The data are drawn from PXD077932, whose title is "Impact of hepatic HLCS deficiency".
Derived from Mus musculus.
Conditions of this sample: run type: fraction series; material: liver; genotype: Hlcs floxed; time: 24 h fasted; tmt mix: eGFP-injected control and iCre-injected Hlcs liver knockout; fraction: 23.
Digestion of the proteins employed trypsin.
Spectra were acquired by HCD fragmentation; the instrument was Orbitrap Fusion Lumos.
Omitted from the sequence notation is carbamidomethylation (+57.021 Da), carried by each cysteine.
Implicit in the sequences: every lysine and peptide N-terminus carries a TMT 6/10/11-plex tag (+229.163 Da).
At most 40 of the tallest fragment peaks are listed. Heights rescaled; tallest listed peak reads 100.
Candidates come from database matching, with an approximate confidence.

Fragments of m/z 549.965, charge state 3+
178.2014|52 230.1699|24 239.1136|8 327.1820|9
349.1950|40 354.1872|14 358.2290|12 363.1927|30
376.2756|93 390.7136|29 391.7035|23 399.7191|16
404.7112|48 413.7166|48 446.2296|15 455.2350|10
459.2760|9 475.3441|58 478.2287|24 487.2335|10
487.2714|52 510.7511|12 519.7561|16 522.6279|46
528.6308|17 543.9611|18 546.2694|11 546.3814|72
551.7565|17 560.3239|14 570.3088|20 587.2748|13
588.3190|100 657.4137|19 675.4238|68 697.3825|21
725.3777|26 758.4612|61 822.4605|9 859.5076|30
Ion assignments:
376.2756 y1
475.3441 y2
546.3814 y3
675.4238 y4
822.4605 y5
358.2290 b1
487.2714 b2
588.3190 b3
725.3777 b4
363.1927 b4 2+
413.7166 b5 2+
487.2335 b6 2+
551.7565 b7 2+
587.2748 b8 2+
657.4137 y4-H2O
758.4612 y5-CH4SO
859.5076 y6-CH4SO
570.3088 b3-H2O
354.1872 b4-H2O 2+
404.7112 b5-H2O 2+
478.2287 b6-H2O 2+
459.2760 a2
560.3239 a3
697.3825 a4
528.6308 parent-CH4SO 3+
543.9611 parent-H2O 3+
239.1136 int(TH)
230.1699 whole tag
Interpretation: QETHTM(ox)EAVK (confidence 0.99)
Mods: oxidation on M6; Formula: C64[13C]8H120N16[15N]2O23S; Monoisotopic mass: 1646.8704 Da; Protein match: Phenylalanine--tRNA ligase, mitochondrial (Fars2, Q99M01); Protein positions: 228-237; Order taken from the database: none